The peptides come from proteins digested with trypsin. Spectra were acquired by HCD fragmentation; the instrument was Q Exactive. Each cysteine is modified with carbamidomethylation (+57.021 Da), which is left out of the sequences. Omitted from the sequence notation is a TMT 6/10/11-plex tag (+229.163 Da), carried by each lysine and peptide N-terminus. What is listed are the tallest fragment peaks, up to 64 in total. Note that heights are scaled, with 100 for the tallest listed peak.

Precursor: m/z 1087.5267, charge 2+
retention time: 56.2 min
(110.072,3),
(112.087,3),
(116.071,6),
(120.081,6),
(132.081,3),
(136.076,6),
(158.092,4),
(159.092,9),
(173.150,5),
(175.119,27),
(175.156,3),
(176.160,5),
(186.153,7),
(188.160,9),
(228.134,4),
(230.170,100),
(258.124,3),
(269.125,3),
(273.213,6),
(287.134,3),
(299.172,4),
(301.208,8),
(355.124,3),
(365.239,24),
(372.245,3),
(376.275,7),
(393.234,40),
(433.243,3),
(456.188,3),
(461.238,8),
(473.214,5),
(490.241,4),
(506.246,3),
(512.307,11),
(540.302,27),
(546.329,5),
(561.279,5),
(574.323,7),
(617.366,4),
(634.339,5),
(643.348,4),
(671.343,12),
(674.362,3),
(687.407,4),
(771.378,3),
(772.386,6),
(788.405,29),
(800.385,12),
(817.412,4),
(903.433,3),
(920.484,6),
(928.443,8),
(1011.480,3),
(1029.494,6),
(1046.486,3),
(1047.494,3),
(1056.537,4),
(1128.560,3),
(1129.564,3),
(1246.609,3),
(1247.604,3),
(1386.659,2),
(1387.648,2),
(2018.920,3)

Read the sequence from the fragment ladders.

For precursor m/z 1087.5267 and charge 2+: neutral mass 2173.039 Da.

y ions, from the C-terminus, starting at water plus a proton (19.018):
y1 175.119: +156.101 = R
y3 490.241: +315.122 = maybe E + W; order not shown
y4 561.279: +71.038 = A
y5 674.362: +113.083 = L/I
y6 788.405: +114.043 = N
y7 903.433: +115.028 = D
y8 1046.486: +143.053 = E(+14.02)
y10 1246.609: +200.123 = maybe L/I + S, or T + V; order not shown
Mass difference, last y ion to MH+: 927.44 = an open gap

Series: b; read from: N-terminus; start: a proton (1.007):
b1 393.234: +392.227 = Y with the terminal +229.16
b2 540.302: +147.068 = F
b3 671.343: +131.041 = M
b4 800.385: +129.042 = E
b5 928.443: +128.058 = Q
b6 1029.494: +101.051 = T
b7 1128.560: +99.066 = V

That gives YFMEQTVE[Methyl]DNLA(315.122 Da)R; these steps do not settle the rest. L is written for L/I.

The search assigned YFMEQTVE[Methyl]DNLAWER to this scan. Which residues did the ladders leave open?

The gap of 315.122 is WE, calculated 315.122.
Peptide mass: 2173.035 Da (calculated).

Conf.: 0.90
Ions assigned:
y1	175.119
y3	490.241
y4	561.279
y5	674.362
y6	788.405
y7	903.433
y8	1046.486
y10	1246.609
b1	393.234
b2	540.302
b3	671.343
b4	800.385
b5	928.443
b6	1029.494
b7	1128.560
y1-17	158.092
y2-17	287.134
y3-17	473.214
y6-17	771.378
b6-18	1011.480
a1	365.239
a2	512.307
a3	643.348
a4	772.386
int(NL)	228.134
int(AW)	258.124
int(NLA)	299.172
imm R-17	112.087
imm F	120.081
imm Y	136.076
imm W	159.092
intact tag	230.170
y8 isotope	1047.494
b7 isotope	1129.564
y10 isotope	1247.604